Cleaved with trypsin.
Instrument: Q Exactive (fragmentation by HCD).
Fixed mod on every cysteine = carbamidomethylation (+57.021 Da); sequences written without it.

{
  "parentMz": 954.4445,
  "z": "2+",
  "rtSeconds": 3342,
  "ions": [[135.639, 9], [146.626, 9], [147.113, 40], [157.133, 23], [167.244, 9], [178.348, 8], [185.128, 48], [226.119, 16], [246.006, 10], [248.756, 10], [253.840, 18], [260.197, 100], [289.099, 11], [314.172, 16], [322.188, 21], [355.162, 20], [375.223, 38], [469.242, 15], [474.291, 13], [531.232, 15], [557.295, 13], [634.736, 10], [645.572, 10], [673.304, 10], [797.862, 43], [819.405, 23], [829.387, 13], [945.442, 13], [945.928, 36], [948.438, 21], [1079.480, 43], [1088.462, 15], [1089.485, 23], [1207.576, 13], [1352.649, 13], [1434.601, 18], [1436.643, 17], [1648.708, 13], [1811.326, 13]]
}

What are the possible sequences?
LAETGNDKMECANVDLK (99%)

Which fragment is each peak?
147.113 y1, 157.133 a2, 185.128 b2, 260.197 y2, 314.172 b3, 375.223 y3, 474.291 y4, 531.232 y9-H2O^2+, 797.862 y14^2+, 819.405 y7, 945.442 parent-H2O^2+, 945.928 parent-NH3^2+, 948.438 y8, 1079.480 y9, 1089.485 b10, 1207.576 y10, 1434.601 b13, 1436.643 y12, 1648.708 b15

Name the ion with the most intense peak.
The peak at m/z 260.197 is the ion y2, which here means the last 2 residues (LK), charge 1+.

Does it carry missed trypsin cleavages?
The missed-cleavage count is 1, with no cut after K8.